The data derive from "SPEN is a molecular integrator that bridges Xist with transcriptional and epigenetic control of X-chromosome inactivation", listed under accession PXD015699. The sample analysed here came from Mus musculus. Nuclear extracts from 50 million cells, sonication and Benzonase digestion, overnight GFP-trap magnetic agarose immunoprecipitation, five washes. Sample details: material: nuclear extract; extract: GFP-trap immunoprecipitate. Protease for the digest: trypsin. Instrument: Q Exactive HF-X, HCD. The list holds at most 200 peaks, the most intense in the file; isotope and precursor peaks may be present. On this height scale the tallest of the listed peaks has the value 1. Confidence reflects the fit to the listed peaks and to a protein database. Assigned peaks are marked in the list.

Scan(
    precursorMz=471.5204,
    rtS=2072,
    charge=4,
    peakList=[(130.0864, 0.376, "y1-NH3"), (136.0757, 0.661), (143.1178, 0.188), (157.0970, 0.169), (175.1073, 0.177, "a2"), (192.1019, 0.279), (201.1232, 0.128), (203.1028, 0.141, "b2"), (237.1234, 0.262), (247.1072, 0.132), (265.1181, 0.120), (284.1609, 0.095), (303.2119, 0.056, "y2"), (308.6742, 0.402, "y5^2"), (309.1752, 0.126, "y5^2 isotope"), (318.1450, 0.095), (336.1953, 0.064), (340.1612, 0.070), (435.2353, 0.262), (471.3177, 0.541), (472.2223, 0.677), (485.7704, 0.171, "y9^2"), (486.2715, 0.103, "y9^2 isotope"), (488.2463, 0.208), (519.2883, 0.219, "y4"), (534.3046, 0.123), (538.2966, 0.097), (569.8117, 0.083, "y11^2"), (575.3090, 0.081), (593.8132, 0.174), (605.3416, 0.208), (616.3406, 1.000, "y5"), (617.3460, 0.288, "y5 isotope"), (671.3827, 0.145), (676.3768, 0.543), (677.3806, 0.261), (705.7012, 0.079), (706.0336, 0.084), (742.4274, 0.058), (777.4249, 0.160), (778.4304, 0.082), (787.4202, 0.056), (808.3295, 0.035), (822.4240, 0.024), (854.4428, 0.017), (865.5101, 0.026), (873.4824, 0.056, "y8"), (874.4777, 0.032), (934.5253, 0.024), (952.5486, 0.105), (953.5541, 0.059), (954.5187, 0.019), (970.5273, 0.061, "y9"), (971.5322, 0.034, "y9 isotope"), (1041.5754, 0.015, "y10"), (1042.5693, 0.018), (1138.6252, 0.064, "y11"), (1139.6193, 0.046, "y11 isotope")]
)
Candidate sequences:
1. TTSTLLKPAPSGLPSERK (high, 90%)
Mods: none
Theoretical neutral mass: 1882.0524 Da
Explained intensity: 35%
Protein: Integrator complex subunit 1 (Ints1, Q6P4S8)
Species: Mus musculus
Precursor neutral mass: 1882.052 Da
Stretches of unproven order: S3-K7, S11-L13, S15-E16, R17-K18
Likely also present: YTAAVPYR (2+), giving b2 (265.12), y3 (435.24), y4 (534.30), y5 (605.34), y6 (676.38), y7 (777.42)